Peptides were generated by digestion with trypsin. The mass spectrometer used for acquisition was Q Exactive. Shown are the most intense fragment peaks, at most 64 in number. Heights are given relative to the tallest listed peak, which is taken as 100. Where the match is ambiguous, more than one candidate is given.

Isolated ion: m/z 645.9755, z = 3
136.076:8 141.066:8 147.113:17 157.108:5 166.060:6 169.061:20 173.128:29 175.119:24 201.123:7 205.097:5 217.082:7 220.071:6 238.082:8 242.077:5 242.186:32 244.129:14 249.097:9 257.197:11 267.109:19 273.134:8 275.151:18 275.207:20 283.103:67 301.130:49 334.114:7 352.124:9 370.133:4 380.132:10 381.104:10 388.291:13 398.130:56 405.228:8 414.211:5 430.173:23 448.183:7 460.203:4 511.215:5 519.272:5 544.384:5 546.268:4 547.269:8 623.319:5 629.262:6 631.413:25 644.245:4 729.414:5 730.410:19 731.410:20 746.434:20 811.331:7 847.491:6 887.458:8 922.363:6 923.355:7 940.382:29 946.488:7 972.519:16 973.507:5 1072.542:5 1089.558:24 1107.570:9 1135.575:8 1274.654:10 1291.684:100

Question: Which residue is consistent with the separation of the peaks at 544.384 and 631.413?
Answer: The interval measures 87.029 and matches serine (S), residue mass 87.032.

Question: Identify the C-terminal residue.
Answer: Lysine, i.e. K.

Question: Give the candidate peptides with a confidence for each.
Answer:
1) EGNDLYHEMTDSGVIKK (prob. 99%)

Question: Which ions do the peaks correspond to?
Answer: 147.113 (y1), 275.207 (y2), 388.291 (y3), 544.384 (y5), 631.413 (y6), 746.434 (y7), 847.491 (y8), 1107.570 (y10), 257.197 (y2-18), 729.414 (y7-17), 1089.558 (y10-18), 169.061 (b2-18), 283.103 (b3-18), 398.130 (b4-18), 511.215 (b5-18), 811.331 (b7-18), 940.382 (b8-18), 644.245 (b11-18^2), 244.129 (internal-SGV), 414.211 (internal-LYH), 430.173 (internal-YHE), 136.076 (immonium Y)

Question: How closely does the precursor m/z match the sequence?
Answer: With a calculated m/z of 645.9754, the error comes to +0.1 ppm.